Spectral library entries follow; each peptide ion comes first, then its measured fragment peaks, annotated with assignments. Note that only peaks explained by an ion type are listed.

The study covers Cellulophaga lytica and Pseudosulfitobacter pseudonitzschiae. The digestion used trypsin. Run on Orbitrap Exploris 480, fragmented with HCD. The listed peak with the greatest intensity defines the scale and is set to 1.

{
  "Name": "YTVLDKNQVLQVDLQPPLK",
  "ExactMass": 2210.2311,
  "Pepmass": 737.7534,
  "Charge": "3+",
  "peakList": [[101.071, 0.10, "Imm-Q"], [129.102, 0.11, "y1-H2O"], [136.076, 0.28, "Imm-Y"], [147.113, 0.05, "y1"], [201.123, 0.09, "internal TV"], [229.118, 0.05, "internal LD"], [237.124, 0.27, "a2"], [242.151, 0.08, "internal LQ"], [247.108, 0.20, "b2-H2O"], [265.119, 0.22, "b2"], [346.177, 0.20, "b3-H2O"], [357.255, 0.06, "y3"], [364.188, 0.05, "b3"], [436.292, 0.04, "y4-H2O"], [454.303, 1.00, "y4"], [481.751, 0.13, "b8^2"], [510.296, 0.08, "y9-H2O^2"], [531.280, 0.08, "b9^2"], [565.340, 0.06, "y5-NH3"], [695.445, 0.13, "y6"], [810.474, 0.42, "y7"], [834.436, 0.05, "b7"], [867.991, 0.06, "y15^2"], [909.542, 0.37, "y8"], [924.539, 0.07, "y16^2"], [962.496, 0.20, "b8"], [965.562, 0.05, "y17-NH3^2"], [974.074, 0.08, "y17^2"], [1020.577, 0.10, "y9-NH3"], [1037.599, 0.28, "y9"], [1061.565, 0.17, "b9"], [1132.675, 0.06, "y10-H2O"], [1150.688, 0.20, "y10"], [1174.653, 0.07, "b10"]]
}
Assignment confidence: very strong, 99%

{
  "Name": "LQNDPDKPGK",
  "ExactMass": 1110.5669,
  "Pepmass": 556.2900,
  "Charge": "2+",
  "peakList": [[129.102, 0.91, "y1-H2O"], [130.087, 0.16, "y1-NH3"], [147.113, 0.45, "y1"], [204.135, 0.12, "y2"], [225.124, 0.20, "b2-NH3"], [242.150, 0.64, "b2"], [301.187, 0.50, "y3"], [341.182, 0.42, "internal PDK"], [429.283, 0.18, "y4"], [471.221, 0.20, "b4"], [490.745, 0.25, "y9-H2O^2"], [491.238, 0.35, "y9-NH3^2"], [499.751, 0.19, "y9^2"], [624.337, 0.09, "y6-NH3"], [641.363, 1.00, "y6"], [756.383, 0.19, "y7"], [853.408, 0.12, "y8-NH3"], [870.430, 0.96, "y8"], [981.463, 0.12, "y9-NH3"]]
}
Assignment confidence: very strong, 99%

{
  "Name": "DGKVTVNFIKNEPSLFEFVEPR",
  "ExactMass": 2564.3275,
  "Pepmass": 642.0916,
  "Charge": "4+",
  "peakList": [[102.055, 0.08, "Imm-E"], [120.081, 1.00, "Imm-F"], [175.120, 0.05, "y1"], [229.119, 0.06, "internal VE"], [249.124, 0.10, "internal FE-CO"], [255.146, 0.05, "y2-NH3"], [272.172, 0.42, "y2"], [277.118, 0.14, "internal FE"], [283.141, 0.05, "b3-H2O"], [301.151, 0.06, "b3"], [400.221, 0.15, "b4"], [401.215, 0.23, "y3"], [483.256, 0.04, "b5-H2O"], [500.283, 0.44, "y4"], [501.275, 0.14, "b5"], [600.334, 0.12, "b6"], [647.352, 0.72, "y5"], [673.359, 0.15, "b12^2"], [714.381, 0.07, "b7"], [756.397, 0.25, "b14-H2O^2"], [758.385, 0.08, "y6-H2O"], [765.404, 0.24, "b14^2"], [776.394, 0.50, "y6"], [812.951, 0.08, "b15-H2O^2"], [813.433, 0.07, "b15-NH3^2"], [821.947, 0.22, "b15^2"], [861.452, 0.07, "b8"], [923.463, 0.22, "y7"], [960.013, 0.07, "b17^2"], [974.498, 0.13, "y16-H2O^2"]]
}
Assignment confidence: very strong, 99%

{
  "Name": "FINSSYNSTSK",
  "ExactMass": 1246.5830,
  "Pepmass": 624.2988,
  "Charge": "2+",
  "peakList": [[120.081, 0.55, "Imm-F"], [129.102, 0.05, "y1-H2O"], [147.112, 0.03, "y1"], [174.087, 0.02, "internal NS-CO"], [202.082, 0.05, "internal NS"], [228.135, 0.03, "internal IN"], [233.165, 0.91, "a2"], [234.144, 0.03, "y2"], [261.160, 0.18, "b2"], [335.193, 0.04, "y3"], [375.203, 0.06, "b3"], [422.225, 0.08, "y4"], [485.217, 0.02, "y9-H2O^2"], [485.708, 0.02, "y9-NH3^2"], [536.268, 0.11, "y5"], [615.297, 0.03, "p-H2O^2"], [699.330, 0.14, "y6"], [786.363, 0.20, "y7"], [855.380, 0.02, "y8-H2O"], [873.395, 0.30, "y8"], [969.427, 0.09, "y9-H2O"], [970.414, 0.18, "y9-NH3"], [987.438, 1.00, "y9"], [1083.501, 0.02, "y10-NH3"], [1100.521, 0.06, "y10"]]
}
Assignment confidence: very strong, 99%